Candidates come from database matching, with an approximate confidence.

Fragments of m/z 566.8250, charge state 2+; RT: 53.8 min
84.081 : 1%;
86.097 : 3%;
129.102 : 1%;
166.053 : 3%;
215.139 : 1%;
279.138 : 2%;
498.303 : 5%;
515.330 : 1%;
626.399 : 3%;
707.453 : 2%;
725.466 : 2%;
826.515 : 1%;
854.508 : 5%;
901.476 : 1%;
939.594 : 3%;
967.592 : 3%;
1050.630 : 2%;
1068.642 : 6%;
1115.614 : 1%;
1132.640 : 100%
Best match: RLLDKVELM[Oxidation]
Match confidence: near certain, 99%
Competing matches: nothing close
Elemental formula: C49H89N13O15S; Calculated mass: 1131.6322 Da; Error: +2.9 ppm; Share of listed intensity explained: 91%; Bond coverage: 5 of 8; Source protein: Mitochondrial pyruvate carrier 2 (MPC2, O95563); Residues whose order the peaks leave open: R1-D4
Peak identities:
84.081  imm(K-NH3)
86.097  imm(L/I)
166.053  y1
215.139  y2-CH4SO
279.138  y2
498.303  b4
626.399  b5
707.453  b6-H2O
725.466  b6
826.515  a7
854.508  b7
939.594  a8
967.592  b8
1132.640  parent

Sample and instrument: This one is from Homo sapiens. A protease was not used on the sample before the peptides were measured. Instrument of acquisition: Orbitrap Fusion.